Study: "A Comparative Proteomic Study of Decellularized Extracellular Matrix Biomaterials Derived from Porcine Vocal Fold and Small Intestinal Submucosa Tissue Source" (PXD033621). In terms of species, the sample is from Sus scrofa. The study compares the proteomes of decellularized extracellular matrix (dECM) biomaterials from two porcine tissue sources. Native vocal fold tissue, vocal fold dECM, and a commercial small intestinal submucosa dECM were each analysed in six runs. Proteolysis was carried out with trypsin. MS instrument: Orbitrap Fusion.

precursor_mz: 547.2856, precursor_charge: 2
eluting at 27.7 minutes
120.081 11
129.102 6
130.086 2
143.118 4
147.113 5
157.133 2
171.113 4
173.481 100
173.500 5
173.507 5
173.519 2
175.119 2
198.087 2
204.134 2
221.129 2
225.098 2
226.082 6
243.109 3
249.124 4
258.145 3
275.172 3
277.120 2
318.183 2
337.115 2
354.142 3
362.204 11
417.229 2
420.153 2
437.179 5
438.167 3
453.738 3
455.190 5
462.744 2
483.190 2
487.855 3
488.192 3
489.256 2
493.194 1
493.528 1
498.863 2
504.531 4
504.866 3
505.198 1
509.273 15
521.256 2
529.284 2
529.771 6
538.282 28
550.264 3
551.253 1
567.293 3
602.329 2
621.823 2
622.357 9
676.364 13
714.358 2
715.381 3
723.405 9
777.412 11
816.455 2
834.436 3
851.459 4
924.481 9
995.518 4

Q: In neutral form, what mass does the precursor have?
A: Neutral mass = 2 × (m/z − 1.00728) = 1092.557 Da.

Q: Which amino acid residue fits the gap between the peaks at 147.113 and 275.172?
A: It works out to 128.059, which fits glutamine (Q) (residue mass 128.059).

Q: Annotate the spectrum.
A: 147.113 [y1 +K] | 275.172 [y2 +Q] | 362.204 [y3 +S] | 509.273 [y4 +F] | 622.357 [y5 +L] | 723.405 [y6 +T] | 851.459 [y7 +Q] | 243.109 [b2 +QN] | 129.102 [y1-H2O] | 130.086 [y1-NH3] | 258.145 [y2-NH3] | 834.436 [y7-NH3] | 417.229 [y7-H2O++] | 225.098 [b2-H2O] | 226.082 [b2-NH3] | 354.142 [b3-NH3] | 455.190 [b4-NH3] | 567.293 [b5-H2O] | 714.358 [b6-H2O] | 538.282 [precursor-H2O++] | 120.081 [imm F]

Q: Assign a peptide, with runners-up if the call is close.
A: QNQTLFSQK - firm, 99%
Apparently also in the isolation window: VAFTGSTQVGK (2+), giving 171.113 [b2] | 204.134 [y2] | 318.183 [b3] | 676.364 [y7] | 777.412 [y8] | 924.481 [y9] | 995.518 [y10]